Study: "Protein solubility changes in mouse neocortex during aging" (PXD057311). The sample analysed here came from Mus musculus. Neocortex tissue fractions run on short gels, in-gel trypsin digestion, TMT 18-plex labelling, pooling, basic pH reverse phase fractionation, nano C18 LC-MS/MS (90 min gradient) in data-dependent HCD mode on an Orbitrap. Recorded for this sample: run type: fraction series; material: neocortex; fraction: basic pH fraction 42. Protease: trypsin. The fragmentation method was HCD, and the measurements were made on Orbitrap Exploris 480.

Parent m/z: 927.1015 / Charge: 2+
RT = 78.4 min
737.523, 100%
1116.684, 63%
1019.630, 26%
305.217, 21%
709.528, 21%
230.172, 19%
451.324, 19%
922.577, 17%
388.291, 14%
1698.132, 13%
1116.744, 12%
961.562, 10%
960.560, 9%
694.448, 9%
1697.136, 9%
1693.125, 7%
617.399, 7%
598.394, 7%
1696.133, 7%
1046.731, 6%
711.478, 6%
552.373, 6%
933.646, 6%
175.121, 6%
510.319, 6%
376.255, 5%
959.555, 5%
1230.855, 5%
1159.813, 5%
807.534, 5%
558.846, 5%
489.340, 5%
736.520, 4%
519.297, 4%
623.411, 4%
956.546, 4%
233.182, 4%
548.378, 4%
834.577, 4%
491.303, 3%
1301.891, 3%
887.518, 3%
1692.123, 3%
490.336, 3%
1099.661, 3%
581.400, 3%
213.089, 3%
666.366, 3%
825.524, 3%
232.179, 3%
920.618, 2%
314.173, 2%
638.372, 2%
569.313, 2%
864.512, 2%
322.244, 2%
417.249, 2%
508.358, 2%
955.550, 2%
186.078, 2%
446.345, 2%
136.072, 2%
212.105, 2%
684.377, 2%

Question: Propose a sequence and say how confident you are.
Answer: [TMTpro]-K[TMTpro]PPPNLFK[TMTpro] (99%)

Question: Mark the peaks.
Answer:
y(1) +K[TMTpro]	451.324
y(2) +F	598.394
y(3) +L	711.478
y(4) +N	825.524
y(5) +P	922.577
y(6) +P	1019.630
y(6)++	510.319
y(7) +P	1116.684
y(7)++	558.846
b(1) +[TMTpro]-K[TMTpro]	737.523
b(2) +P	834.577
y(3)-NH3	694.448
y(7)-NH3	1099.661
a(1)	709.528
int. PN	212.105
int. PPPNL	519.297
int. PPNLF	569.313
int. PPPNLF	666.366
tag ion	305.217
Probable second peptide in the scan: [TMTpro]-K[TMTpro]PVIIAATK[TMTpro]/2 at m/z 927.13, with y(2) 552.373, y(3) 623.411, y(5) 807.534, y(6) 920.618, b(3) 933.646, b(4) 1046.731, y(8) 1116.744, b(5) 1159.813, b(6) 1230.855, b(7) 1301.891